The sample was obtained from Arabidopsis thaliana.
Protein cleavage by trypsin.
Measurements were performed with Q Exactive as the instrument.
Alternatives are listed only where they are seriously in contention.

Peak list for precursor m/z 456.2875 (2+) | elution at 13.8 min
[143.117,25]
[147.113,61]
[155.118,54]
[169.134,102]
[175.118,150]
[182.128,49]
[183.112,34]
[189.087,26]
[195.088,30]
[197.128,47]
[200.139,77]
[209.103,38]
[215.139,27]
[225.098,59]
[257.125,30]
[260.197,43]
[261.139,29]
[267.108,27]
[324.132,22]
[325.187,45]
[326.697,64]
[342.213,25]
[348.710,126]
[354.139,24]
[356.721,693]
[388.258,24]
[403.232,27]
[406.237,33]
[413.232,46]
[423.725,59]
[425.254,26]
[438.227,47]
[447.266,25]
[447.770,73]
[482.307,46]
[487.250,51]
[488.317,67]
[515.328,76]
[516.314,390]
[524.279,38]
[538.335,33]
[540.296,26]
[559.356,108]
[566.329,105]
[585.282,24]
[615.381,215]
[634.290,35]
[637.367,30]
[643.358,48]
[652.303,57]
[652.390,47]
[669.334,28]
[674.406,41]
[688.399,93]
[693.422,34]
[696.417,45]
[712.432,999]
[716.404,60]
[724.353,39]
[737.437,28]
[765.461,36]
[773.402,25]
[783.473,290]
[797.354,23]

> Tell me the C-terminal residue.
It is lysine (K).

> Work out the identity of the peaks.
147.11: y_1 | 260.20: y_2 | 388.26: y_3 | 516.31: y_5 | 615.38: y_6 | 712.43: y_7 | 356.72: y_7++ | 783.47: y_8 | 200.14: b_2 | 326.70: b_7++ | 765.46: b_8 | 182.13: b_2-H2O | 183.11: b_2-NH3 | 447.77: precursor-NH3++ | 169.13: internal PV-CO | 197.13: internal PV | 257.13: internal GAQ | 325.19: internal APVG | 566.33: internal PVGAQI

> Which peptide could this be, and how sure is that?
{"KAPVGAQIK": "secure"}

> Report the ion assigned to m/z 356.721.
At m/z 356.721 the ion is y_7++, which denotes the last 7 residues (PVGAQIK), charge 2+.

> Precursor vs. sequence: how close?
Using the theoretical m/z of 456.2873, one obtains an error of +0.5 ppm.